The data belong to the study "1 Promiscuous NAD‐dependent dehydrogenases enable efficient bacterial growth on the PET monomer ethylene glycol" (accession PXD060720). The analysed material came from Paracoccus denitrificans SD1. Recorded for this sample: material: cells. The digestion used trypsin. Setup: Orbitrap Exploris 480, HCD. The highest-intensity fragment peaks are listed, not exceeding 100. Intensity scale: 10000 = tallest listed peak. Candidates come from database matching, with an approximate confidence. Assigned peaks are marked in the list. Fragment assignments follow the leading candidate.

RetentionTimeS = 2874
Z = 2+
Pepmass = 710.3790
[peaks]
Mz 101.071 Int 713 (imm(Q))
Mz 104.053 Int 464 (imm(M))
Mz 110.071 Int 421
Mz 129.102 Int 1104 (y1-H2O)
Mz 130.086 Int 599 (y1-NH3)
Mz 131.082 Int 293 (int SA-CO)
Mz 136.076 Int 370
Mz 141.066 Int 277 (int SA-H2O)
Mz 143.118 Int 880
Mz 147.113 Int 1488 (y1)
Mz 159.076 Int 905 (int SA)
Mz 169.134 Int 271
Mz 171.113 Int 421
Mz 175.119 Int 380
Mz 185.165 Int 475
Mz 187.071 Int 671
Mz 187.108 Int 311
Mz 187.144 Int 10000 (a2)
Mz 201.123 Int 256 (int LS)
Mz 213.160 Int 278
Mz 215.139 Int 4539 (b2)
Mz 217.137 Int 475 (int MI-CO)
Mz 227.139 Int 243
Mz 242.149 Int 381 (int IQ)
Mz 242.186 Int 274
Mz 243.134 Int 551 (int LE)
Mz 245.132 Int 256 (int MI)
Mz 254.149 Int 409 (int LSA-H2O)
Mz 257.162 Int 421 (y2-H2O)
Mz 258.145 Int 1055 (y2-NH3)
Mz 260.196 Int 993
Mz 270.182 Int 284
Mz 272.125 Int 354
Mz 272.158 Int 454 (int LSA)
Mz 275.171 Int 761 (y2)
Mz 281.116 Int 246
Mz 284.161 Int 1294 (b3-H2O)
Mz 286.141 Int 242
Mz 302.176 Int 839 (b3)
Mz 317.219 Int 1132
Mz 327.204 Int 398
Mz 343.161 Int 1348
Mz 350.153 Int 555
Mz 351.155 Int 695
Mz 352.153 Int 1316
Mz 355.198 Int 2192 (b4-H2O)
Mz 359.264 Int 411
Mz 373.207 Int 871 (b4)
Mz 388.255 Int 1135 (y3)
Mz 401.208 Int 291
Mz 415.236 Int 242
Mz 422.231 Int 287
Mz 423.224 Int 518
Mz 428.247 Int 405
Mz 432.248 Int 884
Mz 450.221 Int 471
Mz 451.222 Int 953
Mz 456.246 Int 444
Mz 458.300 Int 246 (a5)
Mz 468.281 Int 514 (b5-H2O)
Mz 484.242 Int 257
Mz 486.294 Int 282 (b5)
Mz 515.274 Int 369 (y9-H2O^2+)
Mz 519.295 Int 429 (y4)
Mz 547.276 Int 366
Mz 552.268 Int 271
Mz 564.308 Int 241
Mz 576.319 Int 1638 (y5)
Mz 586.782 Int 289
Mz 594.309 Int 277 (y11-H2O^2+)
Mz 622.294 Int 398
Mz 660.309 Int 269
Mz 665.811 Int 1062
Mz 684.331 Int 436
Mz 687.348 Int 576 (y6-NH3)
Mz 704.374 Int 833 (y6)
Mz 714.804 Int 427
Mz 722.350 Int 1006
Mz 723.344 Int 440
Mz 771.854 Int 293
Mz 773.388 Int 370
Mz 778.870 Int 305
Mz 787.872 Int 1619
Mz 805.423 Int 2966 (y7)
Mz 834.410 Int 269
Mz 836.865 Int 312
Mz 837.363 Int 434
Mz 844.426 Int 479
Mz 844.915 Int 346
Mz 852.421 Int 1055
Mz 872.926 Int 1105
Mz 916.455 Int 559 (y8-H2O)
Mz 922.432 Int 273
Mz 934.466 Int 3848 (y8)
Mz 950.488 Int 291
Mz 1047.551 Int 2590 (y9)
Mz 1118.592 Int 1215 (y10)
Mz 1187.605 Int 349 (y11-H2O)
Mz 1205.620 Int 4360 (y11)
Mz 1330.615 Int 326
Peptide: TLSALETQGMIQK [0.99]
Mods: none | Molecular formula: C60H106N16O21S | Precursor error: -0.3 ppm | Bonds covered: 11 of 12 | Protein match: Ferric uptake regulation protein (fur, A1B1H1) | Position in protein: 63-75 | Neutral mass: 1418.743 Da